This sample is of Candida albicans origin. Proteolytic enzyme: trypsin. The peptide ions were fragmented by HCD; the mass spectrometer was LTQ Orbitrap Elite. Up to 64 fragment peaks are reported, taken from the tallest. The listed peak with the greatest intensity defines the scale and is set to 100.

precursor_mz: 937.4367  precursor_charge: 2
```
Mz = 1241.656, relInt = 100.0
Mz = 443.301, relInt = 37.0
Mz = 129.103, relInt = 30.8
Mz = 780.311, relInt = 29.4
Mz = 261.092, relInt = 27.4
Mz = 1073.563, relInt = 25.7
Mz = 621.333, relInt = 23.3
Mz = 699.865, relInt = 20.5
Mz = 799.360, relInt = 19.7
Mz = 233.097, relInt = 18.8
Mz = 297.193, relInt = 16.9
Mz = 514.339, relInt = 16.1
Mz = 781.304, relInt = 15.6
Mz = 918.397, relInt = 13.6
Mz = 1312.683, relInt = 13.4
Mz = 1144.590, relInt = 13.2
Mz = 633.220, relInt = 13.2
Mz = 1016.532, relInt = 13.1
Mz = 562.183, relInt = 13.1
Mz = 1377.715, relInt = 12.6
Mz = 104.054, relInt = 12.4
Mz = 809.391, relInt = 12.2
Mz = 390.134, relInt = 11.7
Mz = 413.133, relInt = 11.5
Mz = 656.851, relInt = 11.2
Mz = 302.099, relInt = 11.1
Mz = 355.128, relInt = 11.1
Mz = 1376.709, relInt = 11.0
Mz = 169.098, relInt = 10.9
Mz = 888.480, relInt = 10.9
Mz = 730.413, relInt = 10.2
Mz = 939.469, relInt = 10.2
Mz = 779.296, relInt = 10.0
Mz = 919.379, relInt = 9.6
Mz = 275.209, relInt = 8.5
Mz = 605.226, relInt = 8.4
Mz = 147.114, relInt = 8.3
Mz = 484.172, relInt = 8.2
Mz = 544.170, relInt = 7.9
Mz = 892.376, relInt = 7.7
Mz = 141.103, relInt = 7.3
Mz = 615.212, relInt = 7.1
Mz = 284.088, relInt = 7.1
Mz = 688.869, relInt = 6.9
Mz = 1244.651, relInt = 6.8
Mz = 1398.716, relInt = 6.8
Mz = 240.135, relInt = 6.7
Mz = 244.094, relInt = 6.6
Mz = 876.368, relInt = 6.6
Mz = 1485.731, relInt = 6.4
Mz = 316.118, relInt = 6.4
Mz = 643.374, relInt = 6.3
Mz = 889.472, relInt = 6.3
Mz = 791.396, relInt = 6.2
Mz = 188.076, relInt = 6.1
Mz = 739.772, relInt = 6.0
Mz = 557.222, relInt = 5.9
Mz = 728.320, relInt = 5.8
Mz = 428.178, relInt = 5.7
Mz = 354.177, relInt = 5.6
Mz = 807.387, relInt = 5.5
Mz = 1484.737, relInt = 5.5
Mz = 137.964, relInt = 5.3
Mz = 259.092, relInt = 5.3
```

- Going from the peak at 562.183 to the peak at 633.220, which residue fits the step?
  Here the gap is 71.037, a match for alanine (A) with its residue mass of 71.037.

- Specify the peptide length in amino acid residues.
  Peptide length = 20 residues.

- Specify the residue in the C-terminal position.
  Lysine, K.

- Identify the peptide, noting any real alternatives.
  MEEGDAPAGGASASEAPAKK
Confidence: 0.99
Next best: -

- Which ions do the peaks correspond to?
  147.114: y1
275.209: y2
443.301: y4
514.339: y5
643.374: y6
730.413: y7
888.480: y9
1016.532: y11
1073.563: y12
1144.590: y13
1241.656: y14
621.333: y14^2+
1312.683: y15
656.851: y15^2+
1484.737: y17
807.387: y18^2+
261.092: b2
390.134: b3
562.183: b5
633.220: b6
129.103: y1-H2O
544.170: b5-H2O
615.212: b6-H2O
233.097: a2
605.226: a6
141.103: internal-AP-CO
169.098: internal-AP
240.135: internal-APA
244.094: internal-GDA
259.092: internal-EE
284.088: internal-EGD-H2O
297.193: internal-PAK
302.099: internal-EGD
316.118: internal-EEG
354.177: internal-PAGGA
104.054: immonium M
1485.731: y17 iso1

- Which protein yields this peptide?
  dihydrolipoyllysine-residue succinyltransferase (KGD2, A0A1D8PTH3), residues 132 to 151.

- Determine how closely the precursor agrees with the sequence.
  The calculated m/z is 937.4335, so the error is +3.5 ppm.

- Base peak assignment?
  The peak at m/z 1241.656 is assigned to y14, which represents the last 14 residues (PAGGASASEAPAKK), charge 1+.